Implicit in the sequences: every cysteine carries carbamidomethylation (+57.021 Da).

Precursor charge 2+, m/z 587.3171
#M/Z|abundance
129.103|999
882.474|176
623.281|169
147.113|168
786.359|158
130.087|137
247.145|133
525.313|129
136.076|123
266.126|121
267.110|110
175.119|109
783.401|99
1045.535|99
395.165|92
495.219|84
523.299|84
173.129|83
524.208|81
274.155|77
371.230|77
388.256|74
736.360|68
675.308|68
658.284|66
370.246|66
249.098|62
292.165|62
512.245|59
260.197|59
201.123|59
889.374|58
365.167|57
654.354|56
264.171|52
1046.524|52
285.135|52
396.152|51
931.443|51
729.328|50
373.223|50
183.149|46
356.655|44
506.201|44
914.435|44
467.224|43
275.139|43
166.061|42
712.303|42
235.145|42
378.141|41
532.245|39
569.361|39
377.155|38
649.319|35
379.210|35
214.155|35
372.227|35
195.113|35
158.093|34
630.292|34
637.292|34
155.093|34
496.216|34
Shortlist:
1) KYVEEHQIK (secure, 99%)
PTMs: none
Theoretical neutral mass: 1172.6190 Da
Precursor error: +0.6 ppm
Bonds covered: 8 of 8
Precursor neutral mass: 1172.620 Da
Order not shown by the fragments: none
Matched peaks: 129.103 y1-H2O, 130.087 y1-NH3, 136.076 immonium Y, 147.113 y1, 260.197 y2, 264.171 a2, 274.155 b2-H2O, 275.139 b2-NH3, 292.165 b2, 370.246 y3-H2O, 371.230 y3-NH3, 373.223 b3-H2O, 377.155 internal-EHQ-H2O, 378.141 internal-EEH-H2O, 379.210 internal-HQI, 388.256 y3, 395.165 internal-EHQ, 396.152 internal-EEH, 495.219 internal-VEEH, 524.208 internal-EEHQ, 525.313 y4, 649.319 b5, 654.354 y5, 783.401 y6, 882.474 y7, 914.435 b7, 1045.535 y8

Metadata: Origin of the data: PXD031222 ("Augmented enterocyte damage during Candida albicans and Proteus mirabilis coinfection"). Species in the dataset: Candida albicans and Proteus mirabilis HI4320. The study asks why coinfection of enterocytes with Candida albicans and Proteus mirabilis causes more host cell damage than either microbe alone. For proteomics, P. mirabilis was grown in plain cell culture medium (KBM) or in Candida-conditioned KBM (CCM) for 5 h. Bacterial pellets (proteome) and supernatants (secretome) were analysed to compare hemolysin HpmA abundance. The sample: strain: HI4320; medium: KBM cell culture medium; treatment: none (unconditioned medium); time: 5 h. The proteins were cleaved with trypsin. The measurements were made on Q Exactive HF.